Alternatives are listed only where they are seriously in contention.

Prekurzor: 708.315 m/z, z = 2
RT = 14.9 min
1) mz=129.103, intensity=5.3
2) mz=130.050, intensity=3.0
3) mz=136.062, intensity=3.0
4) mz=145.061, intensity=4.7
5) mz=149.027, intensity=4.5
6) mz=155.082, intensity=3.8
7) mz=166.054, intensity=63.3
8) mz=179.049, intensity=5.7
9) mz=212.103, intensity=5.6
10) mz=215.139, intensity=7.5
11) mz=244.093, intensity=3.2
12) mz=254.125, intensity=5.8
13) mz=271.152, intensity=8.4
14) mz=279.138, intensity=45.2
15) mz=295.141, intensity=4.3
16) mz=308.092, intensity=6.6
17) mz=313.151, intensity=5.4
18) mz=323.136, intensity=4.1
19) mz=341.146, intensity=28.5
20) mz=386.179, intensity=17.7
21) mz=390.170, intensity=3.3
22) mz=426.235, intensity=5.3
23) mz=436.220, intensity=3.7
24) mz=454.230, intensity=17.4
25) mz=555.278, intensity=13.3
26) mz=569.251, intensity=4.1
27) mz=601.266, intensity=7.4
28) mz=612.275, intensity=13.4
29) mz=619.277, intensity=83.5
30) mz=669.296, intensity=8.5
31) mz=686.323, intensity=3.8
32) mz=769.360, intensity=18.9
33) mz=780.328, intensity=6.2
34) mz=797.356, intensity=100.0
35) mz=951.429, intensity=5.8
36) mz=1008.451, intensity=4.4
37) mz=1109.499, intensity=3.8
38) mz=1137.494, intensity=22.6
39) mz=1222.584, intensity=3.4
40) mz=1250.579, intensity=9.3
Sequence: NRDPEGQPGGELM(ox) (confident, 99%)
Mods: oxidation on M13
Elemental formula: C56H90N18O23S
Calculated mass: 1414.6147 Da
Explained intensity: 90%
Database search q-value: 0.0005
Observed mass: 1414.615 Da
Peaks accounted for: 155.082 is PG internal, 166.054 is y1, 212.103 is PGG internal, 215.139 is y2-CH4SO, 244.093 is GGE internal, 254.125 is b2-NH3, 271.152 is b2, 279.138 is y2, 341.146 is PGGE internal, 386.179 is b3, 390.170 is y3-H2O, 454.230 is PGGEL internal, 555.278 is y6-CH4SO, 569.251 is b11++, 601.266 is y6-H2O, 612.275 is b5, 619.277 is y6, 669.296 is b6, 769.360 is a7, 780.328 is b7-NH3, 797.356 is b7, 951.429 is b9, 1008.451 is b10, 1109.499 is a11, 1137.494 is b11, 1222.584 is a12, 1250.579 is b12

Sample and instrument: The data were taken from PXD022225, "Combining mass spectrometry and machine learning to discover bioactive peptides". This sample is of Mus musculus origin. Experimental condition: material: liver; strain: C57BL/KS; genotype: Lepr db/+; health: lean control; time: age 15 weeks. Enzyme: none (no digestion step). Frag. method: HCD.